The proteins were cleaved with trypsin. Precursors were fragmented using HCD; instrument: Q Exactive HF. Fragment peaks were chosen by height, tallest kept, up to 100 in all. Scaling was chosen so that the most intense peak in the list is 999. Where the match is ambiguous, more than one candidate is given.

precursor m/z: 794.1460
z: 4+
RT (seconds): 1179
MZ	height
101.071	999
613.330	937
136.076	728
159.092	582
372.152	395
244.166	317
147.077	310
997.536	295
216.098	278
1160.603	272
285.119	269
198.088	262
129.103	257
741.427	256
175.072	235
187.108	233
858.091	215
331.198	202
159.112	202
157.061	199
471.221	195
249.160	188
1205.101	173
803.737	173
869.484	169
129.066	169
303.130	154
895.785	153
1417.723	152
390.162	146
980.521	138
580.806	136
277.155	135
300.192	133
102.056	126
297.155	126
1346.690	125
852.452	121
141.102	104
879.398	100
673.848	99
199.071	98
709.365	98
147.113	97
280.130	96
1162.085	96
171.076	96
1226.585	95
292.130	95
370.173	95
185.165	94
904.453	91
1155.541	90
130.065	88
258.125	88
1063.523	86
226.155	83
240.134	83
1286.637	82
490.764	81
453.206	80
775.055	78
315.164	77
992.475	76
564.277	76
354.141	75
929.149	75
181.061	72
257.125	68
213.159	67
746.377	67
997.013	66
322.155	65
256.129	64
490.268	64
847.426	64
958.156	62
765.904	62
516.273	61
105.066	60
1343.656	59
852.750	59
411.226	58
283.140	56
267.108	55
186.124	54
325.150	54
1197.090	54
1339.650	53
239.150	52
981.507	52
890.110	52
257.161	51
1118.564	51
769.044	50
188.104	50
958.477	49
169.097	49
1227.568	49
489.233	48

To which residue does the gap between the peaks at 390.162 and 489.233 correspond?
For a gap of 99.071, the match is valine (V), with residue mass 99.068.

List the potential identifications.
SSQSVLYSSNQK(cam)NYLAWYQQKPGQSPK
P(correct): 85%
Next best: something else (prob. 15%)

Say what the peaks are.
147.113 = y1, 244.166 = y2, 331.198 = y3, 516.273 = y5, 613.330 = y6, 741.427 = y7, 869.484 = y8, 997.536 = y9, 1160.603 = y10, 580.806 = y10(2+), 1346.690 = y11, 673.848 = y11(2+), 1417.723 = y12, 709.365 = y12(2+), 765.904 = y13(2+), 904.453 = y15(2+), 997.013 = y16(2+), 1205.101 = y20(2+), 803.737 = y20(3+), 1286.637 = y21(2+), 858.091 = y21(3+), 895.785 = y22(3+), 175.072 = b2, 303.130 = b3, 390.162 = b4, 489.233 = b5, 129.103 = y1-H2O, 226.155 = y2-H2O, 852.452 = y8-NH3, 980.521 = y9-NH3, 490.268 = y9-H2O(2+), 490.764 = y9-NH3(2+), 157.061 = b2-H2O, 285.119 = b3-H2O, 372.152 = b4-H2O, 471.221 = b5-H2O, 147.077 = a2, 159.112 = int(SV-CO), 169.097 = int(SV-H2O), 185.165 = int(VL-CO), 187.108 = int(SV), 188.104 = int(SQ-CO), 198.088 = int(SQ-H2O), 213.159 = int(VL), 216.098 = int(SQ), 249.160 = int(LY-CO), 257.125 = int(QQ), 257.161 = int(QK), 258.125 = int(AW), 277.155 = int(LY), 283.140 = int(PGQ), 292.130 = int(YQ), 297.155 = int(QSV-H2O), 300.192 = int(SVL), 315.164 = int(QSV), 370.173 = int(PGQS), 101.071 = immonium Q, 136.076 = immonium Y, 159.092 = immonium W

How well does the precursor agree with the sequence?
The error is -0.9 ppm relative to the theoretical m/z of 794.1467.